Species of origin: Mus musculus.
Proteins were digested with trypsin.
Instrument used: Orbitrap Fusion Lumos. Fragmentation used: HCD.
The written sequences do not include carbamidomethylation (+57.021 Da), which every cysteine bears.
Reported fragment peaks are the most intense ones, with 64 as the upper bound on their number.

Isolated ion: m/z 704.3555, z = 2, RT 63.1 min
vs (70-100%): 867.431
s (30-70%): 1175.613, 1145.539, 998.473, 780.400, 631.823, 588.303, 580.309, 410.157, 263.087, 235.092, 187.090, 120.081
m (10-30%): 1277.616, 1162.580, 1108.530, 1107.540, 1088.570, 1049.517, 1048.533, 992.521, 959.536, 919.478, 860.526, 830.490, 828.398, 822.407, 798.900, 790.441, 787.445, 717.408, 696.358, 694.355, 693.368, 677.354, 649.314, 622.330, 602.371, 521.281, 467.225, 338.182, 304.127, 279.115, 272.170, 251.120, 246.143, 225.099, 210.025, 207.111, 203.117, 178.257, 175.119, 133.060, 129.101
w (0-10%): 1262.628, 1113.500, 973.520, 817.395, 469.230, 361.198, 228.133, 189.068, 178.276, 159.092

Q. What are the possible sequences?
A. SHLELPLEENLN
How sure: high, 99%

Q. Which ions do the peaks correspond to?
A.
133.060 → y1
225.099 → b2
228.133 → y2-H2O
246.143 → y2
338.182 → b3
467.225 → b4
469.230 → internal PLEE
580.309 → b5
677.354 → b6
696.358 → internal PLEENL
790.441 → b7
828.398 → y7
919.478 → b8
1048.533 → b9
1145.539 → b10-NH3
1162.580 → b10

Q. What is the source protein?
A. Coiled-coil domain-containing protein 124 (Ccdc124, Q9D8X2), residues 117 to 128.

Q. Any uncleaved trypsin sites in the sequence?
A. No.

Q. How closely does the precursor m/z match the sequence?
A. The error is -5.5 ppm, given a calculated m/z of 704.3594.

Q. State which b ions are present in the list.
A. b2, b3, b4, b5, b6, b7, b8, b9 and b10.